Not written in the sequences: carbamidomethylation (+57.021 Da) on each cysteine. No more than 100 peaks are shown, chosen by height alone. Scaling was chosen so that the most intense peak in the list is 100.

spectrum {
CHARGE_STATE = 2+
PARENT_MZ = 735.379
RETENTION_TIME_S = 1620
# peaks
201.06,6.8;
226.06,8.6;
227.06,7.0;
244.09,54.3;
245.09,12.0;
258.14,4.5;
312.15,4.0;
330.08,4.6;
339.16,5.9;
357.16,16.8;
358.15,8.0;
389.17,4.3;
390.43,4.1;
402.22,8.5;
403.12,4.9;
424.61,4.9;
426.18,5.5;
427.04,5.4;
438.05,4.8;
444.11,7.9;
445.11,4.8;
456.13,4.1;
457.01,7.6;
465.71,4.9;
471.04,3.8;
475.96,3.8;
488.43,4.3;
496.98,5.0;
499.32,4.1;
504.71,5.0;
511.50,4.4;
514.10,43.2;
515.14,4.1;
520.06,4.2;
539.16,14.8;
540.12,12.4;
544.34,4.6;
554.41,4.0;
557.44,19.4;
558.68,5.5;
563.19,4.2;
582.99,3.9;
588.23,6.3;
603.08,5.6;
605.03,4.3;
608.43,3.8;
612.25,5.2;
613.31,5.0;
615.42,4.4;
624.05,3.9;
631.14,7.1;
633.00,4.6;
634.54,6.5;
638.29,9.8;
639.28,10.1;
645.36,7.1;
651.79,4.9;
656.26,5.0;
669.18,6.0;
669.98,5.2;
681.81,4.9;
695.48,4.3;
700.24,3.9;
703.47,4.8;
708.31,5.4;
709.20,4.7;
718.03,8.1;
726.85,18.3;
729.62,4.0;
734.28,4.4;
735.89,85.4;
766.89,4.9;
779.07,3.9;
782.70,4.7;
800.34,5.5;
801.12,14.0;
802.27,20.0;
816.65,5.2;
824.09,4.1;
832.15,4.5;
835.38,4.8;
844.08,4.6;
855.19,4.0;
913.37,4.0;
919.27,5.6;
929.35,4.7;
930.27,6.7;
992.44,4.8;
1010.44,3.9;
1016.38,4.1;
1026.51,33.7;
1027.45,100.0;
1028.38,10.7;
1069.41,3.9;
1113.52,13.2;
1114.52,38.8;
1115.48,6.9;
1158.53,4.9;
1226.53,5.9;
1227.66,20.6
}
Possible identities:
- DQLSPQYVHNLR [confident]
Molecular formula: C64H100N20O20 | Backbone bonds with an ion: 8 of 11 | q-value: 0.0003 | From protein: Exostosin-1 (EXT1, Q16394) | Position in protein: 164-175 | Measured neutral mass: 1468.743 Da | Order taken from the database: D1-Q2, N10-R12
Identified fragments: 226.06 -> b2-H2O; 244.09 -> b2; 339.16 -> b3-H2O; 357.16 -> b3; 402.22 -> y3; 426.18 -> b4-H2O; 444.11 -> b4; 514.10 -> y8++; 539.16 -> y4; 557.44 -> y9++; 638.29 -> y5; 639.28 -> b11-H2O++; 669.18 -> b6; 913.37 -> b8-H2O; 929.35 -> y7; 1026.51 -> y8; 1113.52 -> y9; 1226.53 -> y10

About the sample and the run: The sample material stems from Homo sapiens. Proteolytic enzyme: trypsin. The instrument was Orbitrap Fusion Lumos, and the fragmentation method was HCD. Fragments were measured at unit resolution, so match them within 0.5 m/z.